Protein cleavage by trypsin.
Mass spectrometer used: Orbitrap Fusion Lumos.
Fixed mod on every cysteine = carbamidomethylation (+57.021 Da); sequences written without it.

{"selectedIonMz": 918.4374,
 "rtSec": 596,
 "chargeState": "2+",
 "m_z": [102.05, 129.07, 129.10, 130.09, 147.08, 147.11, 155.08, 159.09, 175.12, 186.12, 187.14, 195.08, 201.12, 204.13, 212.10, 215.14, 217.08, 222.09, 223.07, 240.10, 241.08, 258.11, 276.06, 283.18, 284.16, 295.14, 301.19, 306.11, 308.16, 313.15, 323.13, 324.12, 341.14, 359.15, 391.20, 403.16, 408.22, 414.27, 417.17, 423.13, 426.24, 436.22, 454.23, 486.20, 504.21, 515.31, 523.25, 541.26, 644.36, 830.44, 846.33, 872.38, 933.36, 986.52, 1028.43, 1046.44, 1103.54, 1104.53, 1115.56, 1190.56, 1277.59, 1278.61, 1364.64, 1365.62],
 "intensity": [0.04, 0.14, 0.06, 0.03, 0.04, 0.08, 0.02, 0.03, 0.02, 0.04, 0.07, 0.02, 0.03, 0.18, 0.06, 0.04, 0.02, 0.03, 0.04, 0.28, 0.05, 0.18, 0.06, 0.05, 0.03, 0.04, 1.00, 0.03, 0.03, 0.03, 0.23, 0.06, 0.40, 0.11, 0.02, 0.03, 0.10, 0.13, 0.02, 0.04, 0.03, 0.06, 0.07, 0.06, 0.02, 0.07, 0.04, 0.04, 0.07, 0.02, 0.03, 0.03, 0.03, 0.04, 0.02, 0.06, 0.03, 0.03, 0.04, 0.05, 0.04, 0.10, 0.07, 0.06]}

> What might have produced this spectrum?
EQTLSSSGESWETLPGK
How sure: 99%
Also possible: none found

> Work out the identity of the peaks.
102.05 -> a1; 129.10 -> y1-18; 130.09 -> y1-17; 147.11 -> y1; 155.08 -> int(PG); 159.09 -> W immonium; 186.12 -> y2-18; 187.14 -> int(TL-28); 201.12 -> int(LS); 204.13 -> y2; 215.14 -> int(TL); 217.08 -> int(ES); 240.10 -> b2-18; 241.08 -> b2-17; 258.11 -> b2; 283.18 -> y3-18; 284.16 -> y3-17; 301.19 -> y3; 341.14 -> b3-18; 359.15 -> b3; 403.16 -> int(ESW); 414.27 -> y4; 417.17 -> int(WET); 454.23 -> b4-18; 504.21 -> int(SWET); 515.31 -> y5; 541.26 -> b5-18; 644.36 -> y6; 830.44 -> y7; 1103.54 -> y10; 1190.56 -> y11; 1277.59 -> y12; 1364.64 -> y13

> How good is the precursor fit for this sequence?
The theoretical m/z is 918.4365, which gives an error of +1.0 ppm.

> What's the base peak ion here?
The peak at m/z 301.19 is the ion y3, which here means the last 3 residues (PGK), charge 1+.